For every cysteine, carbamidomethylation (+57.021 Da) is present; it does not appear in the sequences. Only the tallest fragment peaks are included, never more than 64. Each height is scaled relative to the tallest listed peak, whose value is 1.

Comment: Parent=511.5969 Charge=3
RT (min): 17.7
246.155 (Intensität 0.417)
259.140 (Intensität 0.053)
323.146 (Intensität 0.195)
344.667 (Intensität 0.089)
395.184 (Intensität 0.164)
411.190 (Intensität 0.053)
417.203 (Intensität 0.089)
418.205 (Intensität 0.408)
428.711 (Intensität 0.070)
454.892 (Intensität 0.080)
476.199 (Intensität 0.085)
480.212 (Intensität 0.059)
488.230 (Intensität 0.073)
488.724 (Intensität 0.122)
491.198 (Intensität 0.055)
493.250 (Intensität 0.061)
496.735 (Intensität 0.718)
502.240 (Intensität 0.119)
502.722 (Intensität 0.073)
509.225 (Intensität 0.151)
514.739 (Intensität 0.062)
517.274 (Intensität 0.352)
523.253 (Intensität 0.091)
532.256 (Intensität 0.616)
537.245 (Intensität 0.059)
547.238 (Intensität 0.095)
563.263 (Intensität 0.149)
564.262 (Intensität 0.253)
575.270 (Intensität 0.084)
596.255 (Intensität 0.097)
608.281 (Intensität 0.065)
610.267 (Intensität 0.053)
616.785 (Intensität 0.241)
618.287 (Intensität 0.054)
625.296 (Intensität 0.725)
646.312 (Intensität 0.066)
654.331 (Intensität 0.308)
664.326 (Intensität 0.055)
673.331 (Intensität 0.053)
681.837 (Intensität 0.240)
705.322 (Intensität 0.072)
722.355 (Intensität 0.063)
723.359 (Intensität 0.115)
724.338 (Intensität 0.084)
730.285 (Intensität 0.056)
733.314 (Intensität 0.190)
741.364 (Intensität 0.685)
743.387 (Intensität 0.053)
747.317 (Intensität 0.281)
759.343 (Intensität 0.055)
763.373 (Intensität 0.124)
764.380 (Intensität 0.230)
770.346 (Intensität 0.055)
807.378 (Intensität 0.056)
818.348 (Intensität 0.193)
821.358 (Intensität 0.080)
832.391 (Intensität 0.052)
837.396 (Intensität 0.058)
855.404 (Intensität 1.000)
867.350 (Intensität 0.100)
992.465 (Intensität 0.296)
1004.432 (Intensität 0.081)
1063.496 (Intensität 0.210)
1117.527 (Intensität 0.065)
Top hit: AVIWAHNSHVGDAR [0.99]
Modified residues: none
Formula: C67H101N23O19
Cleavages seen: 10 of 13
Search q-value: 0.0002
Neutral mass: 1531.769 Da
Stretches of unproven order: A1-V2, G11-D12, A13-R14
Marked peaks: y2 (246.155) | y5++ (259.140) | int. AHN (323.146) | int. WAH (395.184) | y4 (418.205) | y12+++ (454.892) | int. HNSH (476.199) | y9++ (496.735) | int. WAHN (509.225) | y5 (517.274) | y10-H2O++ (523.253) | y10++ (532.256) | y11-NH3++ (616.785) | y11++ (625.296) | y6 (654.331) | y12-NH3++ (673.331) | y12++ (681.837) | y7-H2O (723.359) | y7-NH3 (724.338) | y7 (741.364) | y8-H2O (837.396) | y8 (855.404) | y9 (992.465) | y10 (1063.496)

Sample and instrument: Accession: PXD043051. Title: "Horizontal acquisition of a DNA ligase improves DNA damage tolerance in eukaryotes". Sample origin: Adineta vaga. Recorded for this sample: material: whole animal soluble protein extract. Proteins were subjected to digestion with trypsin. Data were collected on timsTOF Pro.